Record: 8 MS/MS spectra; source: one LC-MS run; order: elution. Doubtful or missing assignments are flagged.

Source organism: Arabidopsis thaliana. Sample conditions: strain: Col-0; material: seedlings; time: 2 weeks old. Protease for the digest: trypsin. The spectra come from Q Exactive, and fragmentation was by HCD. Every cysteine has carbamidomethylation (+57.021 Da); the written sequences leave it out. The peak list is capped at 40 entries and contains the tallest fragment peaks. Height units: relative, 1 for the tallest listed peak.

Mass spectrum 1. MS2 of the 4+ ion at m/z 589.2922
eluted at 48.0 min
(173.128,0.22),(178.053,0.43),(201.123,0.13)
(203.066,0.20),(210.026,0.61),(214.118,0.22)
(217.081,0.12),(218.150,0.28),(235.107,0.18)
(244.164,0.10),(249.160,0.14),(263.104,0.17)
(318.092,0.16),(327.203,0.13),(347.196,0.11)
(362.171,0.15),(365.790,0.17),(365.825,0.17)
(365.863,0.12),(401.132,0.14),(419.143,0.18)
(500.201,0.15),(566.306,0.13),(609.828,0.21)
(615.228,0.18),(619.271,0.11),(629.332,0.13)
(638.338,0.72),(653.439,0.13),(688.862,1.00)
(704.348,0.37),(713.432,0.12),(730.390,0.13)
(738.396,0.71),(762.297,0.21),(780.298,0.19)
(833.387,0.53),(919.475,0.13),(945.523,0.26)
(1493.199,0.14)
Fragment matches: 218.150: y2 +AK; 347.196: y3 +E; 945.523: y9; 566.306: y10^2+ +W; 609.828: y11^2+ +S; 638.338: y12^2+ +G; 688.862: y13^2+ +T; 738.396: y14^2+ +V; 203.066: b2 +SD; 318.092: b3 +D; 419.143: b4 +T; 780.298: b7 +VDF; 201.123: y2-NH3; 629.332: y12-H2O^2+; 401.132: b4-H2O; 500.201: b5-H2O; 615.228: b6-H2O; 762.297: b7-H2O; 217.081: internal DT; 235.107: internal DF-CO; 263.104: internal DF; 362.171: internal VDF
Possible sequences: {"SDDTVDFVVTGSWGDKAVKEAK": "firm"}
Molecular formula: C103H160N26O37
Share of listed intensity explained: 59%
Bonds covered: 12 of 21
Precursor neutral mass: 2353.140 Da

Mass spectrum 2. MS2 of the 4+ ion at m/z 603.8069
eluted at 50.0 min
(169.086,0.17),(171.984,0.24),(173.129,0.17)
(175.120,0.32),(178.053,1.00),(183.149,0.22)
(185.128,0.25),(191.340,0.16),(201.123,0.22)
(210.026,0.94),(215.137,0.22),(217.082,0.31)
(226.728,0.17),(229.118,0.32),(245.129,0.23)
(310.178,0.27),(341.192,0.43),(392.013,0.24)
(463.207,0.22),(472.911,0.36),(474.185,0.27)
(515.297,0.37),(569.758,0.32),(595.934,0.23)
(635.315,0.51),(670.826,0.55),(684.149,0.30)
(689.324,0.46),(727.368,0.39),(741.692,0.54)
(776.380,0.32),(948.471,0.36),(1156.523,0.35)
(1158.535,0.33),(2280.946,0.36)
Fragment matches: nothing assigned
Possible sequences: no reliable match
Precursor neutral mass: 2411.198 Da

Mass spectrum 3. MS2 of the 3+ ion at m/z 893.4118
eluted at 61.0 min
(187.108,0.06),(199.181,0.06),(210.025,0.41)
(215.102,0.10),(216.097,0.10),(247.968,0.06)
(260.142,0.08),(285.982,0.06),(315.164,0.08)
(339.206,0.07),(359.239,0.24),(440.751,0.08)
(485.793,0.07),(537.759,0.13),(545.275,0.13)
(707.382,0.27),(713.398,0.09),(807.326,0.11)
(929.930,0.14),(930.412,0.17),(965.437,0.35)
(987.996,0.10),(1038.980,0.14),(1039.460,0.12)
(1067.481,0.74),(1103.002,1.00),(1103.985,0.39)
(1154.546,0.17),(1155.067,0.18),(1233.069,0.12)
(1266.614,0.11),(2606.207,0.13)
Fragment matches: 359.239: y3 +AIR; 537.759: y9^2+; 929.930: y15^2+; 965.437: y16^2+ +A; 1038.980: y17^2+ +F; 1067.481: y18^2+ +G; 215.102: b2 +VD; 545.275: b5 +MKA; 1103.002: b19^2+; 187.108: a2; 260.142: internal MK
Possible sequences: {"VDMKAGFAFVYMEDERDAEDAIR": "good"}
Molecular formula: C116H176N30O39S2
Share of listed intensity explained: 52%
Bonds covered: 8 of 22
Precursor neutral mass: 2677.214 Da

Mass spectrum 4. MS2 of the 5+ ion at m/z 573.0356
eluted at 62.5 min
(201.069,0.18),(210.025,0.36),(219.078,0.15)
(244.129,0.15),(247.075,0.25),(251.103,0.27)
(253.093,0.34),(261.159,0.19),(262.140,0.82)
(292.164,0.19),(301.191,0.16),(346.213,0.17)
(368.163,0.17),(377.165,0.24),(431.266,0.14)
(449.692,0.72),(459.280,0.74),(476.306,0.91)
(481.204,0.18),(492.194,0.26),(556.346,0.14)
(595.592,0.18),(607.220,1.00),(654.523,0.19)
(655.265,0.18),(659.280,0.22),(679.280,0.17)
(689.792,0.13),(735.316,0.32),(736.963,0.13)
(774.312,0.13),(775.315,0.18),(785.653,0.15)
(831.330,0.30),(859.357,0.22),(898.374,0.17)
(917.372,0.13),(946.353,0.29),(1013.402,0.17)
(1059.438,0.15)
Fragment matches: nothing assigned
Possible sequences: unassigned
Precursor neutral mass: 2860.142 Da

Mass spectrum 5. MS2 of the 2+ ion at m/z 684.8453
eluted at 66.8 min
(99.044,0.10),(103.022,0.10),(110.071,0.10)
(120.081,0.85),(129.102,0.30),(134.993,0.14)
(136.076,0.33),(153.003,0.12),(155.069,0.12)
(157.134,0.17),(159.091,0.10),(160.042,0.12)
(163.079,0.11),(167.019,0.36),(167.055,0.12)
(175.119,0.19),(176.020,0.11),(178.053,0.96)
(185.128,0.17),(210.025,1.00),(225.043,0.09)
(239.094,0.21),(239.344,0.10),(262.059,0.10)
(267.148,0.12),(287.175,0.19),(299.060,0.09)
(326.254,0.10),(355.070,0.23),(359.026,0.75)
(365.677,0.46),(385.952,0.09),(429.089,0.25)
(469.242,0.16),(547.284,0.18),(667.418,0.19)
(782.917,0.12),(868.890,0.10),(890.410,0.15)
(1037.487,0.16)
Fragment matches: 175.119: y1 +R; 547.284: y5; 890.410: y8 +DLD; 1037.487: y9 +F; 185.128: b2 +AL; 157.134: a2; 120.081: imm. F
Possible sequences: {"ALFFDLDGISDR": "fair"}
Precursor neutral mass: 1367.676 Da

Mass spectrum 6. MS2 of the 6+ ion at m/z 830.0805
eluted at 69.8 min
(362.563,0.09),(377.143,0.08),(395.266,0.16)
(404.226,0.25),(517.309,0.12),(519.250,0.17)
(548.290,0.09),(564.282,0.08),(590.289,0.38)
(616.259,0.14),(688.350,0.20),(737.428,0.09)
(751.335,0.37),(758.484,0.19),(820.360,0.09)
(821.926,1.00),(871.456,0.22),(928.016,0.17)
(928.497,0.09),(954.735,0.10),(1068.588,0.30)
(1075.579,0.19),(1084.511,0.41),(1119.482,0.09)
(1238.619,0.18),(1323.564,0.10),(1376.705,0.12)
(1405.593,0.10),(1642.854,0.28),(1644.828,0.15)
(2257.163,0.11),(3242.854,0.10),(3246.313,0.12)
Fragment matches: nothing assigned
Possible sequences: unassigned
Precursor neutral mass: 4974.439 Da

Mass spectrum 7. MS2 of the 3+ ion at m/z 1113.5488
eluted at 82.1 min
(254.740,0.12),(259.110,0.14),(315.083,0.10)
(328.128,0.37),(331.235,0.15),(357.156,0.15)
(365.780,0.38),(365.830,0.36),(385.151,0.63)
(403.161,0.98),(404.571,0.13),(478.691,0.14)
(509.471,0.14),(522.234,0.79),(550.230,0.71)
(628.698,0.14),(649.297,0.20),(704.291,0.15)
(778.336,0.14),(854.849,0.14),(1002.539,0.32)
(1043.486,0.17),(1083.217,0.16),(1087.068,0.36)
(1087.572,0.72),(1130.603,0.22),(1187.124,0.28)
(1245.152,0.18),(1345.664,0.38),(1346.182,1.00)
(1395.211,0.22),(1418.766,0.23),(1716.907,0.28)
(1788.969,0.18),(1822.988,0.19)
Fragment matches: 331.235: y3 +IAK; 1002.539: y10; 1087.068: y22^2+; 1187.124: y24^2+ +SI; 1345.664: y27^2+ +SDD; 1395.211: y28^2+ +V; 259.110: b2 +[Gln->pyro-Glu]-QF; 403.161: b4 +SG; 550.230: b5 +F; 649.297: b6 +V; 328.128: b3-H2O; 385.151: b4-H2O; 522.234: a5; 1087.572: y22^2+ M+1
Possible sequences: {"[Gln->pyro-Glu]-QFSGFVSDDSIGEQAAALDSSLKGTAWANAIAK": "good"}
Molecular formula: C147H224N38O51
Share of listed intensity explained: 57%
Bonds covered: 8 of 32
Source protein: (thale cress) hypothetical protein (AXX17_At1g17890, A0A178W6J0)
Position in protein: 161-193
Precursor neutral mass: 3337.625 Da

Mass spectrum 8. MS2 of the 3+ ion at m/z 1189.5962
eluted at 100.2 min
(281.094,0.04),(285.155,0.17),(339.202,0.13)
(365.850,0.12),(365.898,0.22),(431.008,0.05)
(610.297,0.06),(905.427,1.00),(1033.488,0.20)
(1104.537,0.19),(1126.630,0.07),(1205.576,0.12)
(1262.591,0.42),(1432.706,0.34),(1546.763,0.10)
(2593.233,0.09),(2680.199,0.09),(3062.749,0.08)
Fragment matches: 905.427: y7; 1033.488: y8 +Q; 1104.537: y9 +A; 1205.576: y10 +T; 1262.591: y11 +G; 1432.706: y13 +GL; 285.155: b3 +NGI; 339.202: internal PLQ
Possible sequences: {"NGIPLQICSTILNMFDGFLGLGTAQPCCSLIR": "tentative"}
Precursor neutral mass: 3565.767 Da